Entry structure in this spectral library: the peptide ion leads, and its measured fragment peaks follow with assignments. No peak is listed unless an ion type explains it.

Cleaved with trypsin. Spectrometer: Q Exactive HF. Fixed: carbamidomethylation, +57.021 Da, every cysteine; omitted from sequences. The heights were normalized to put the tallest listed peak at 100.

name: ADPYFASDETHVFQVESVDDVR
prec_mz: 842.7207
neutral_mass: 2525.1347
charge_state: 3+
productMz: [274.187, 1193.578, 1040.486, 175.119, 967.452, 819.385, 1292.651, 918.454, 690.341, 966.948, 931.428, 284.124, 1122.017, 389.214, 408.191, 1170.543]
intensity: [100, 74, 51, 49, 44, 29, 27, 27, 26, 26, 22, 19, 18, 17, 17, 13]
ion: ["y(2)", "y(10)", "y(18)++", "y(1)", "y(17)++ M+1", "y(7)", "y(11)", "y(8)", "y(6)", "y(17)++", "y(16)++", "b(3)", "y(19)++", "y(3)", "PYF internal", "y(20)++"]
How sure: confident